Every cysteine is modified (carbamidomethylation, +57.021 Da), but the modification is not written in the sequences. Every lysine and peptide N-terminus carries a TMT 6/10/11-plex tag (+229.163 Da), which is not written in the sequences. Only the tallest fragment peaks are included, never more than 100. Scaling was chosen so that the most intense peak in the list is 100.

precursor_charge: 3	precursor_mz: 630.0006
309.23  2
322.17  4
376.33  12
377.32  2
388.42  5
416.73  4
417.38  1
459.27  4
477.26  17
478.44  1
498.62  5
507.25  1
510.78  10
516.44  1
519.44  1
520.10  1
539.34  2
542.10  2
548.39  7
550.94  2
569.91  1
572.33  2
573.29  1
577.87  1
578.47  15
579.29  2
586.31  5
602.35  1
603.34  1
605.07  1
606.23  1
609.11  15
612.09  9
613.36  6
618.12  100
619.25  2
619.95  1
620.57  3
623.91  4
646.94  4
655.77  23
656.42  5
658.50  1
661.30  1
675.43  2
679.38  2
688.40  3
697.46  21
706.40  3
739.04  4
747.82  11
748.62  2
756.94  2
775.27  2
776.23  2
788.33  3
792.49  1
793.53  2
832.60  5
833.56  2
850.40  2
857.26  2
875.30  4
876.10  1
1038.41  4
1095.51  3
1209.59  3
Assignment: MASTPASYGNTTTK
Posterior probability: 0.99
Modifications: only the fixed ones
Formula: C75[13C]8H136N18[15N]2O27S
Calculated monoisotopic mass: 1886.9814 Da
Matched intensity: 42%
Bonds covered: 9 of 13
From protein: Sec1 family domain-containing protein 1 (Scfd1, Q8BRF7)
Location: 499-512
Observed mass: 1886.980 Da
Labelled peaks:
b11^2+: 655.77
b12-H2O^2+: 697.46
y2: 477.26
y3: 578.47
y1: 376.33
b13-H2O^2+: 747.82
b8-H2O^2+: 510.78
b9^2+: 548.39
y9^2+: 586.31
y2-H2O: 459.27
b8: 1038.41
b11-H2O^2+: 646.94
b7: 875.30
b12^2+: 706.40
b9: 1095.51
b10: 1209.59
b6: 788.33
b9-H2O^2+: 539.34
y4: 679.38
y1 isotope: 377.32
y3 isotope: 579.29
y2 isotope: 478.44

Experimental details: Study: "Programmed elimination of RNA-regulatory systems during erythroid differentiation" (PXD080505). Species listed for the study: Homo sapiens and Mus musculus. Sorted reticulocytes lysed in urea, reduced/alkylated, chloroform-methanol precipitated, Trypsin/LysC digested, TMT labeled, pooled, basic pH reversed-phase fractionated (12 fractions), nanoLC on Accucore C18, Orbitrap Lumos/Ascend with FAIMS in SPS-MS3 mode. Recorded for this sample: material: sorted blood reticulocytes; method: TMT multiplexed, SPS-MS3 with FAIMS; fraction: BPRP fraction 08. Protease used: trypsin. These are CID spectra. MS2 resolution: low (0.5 m/z tolerance).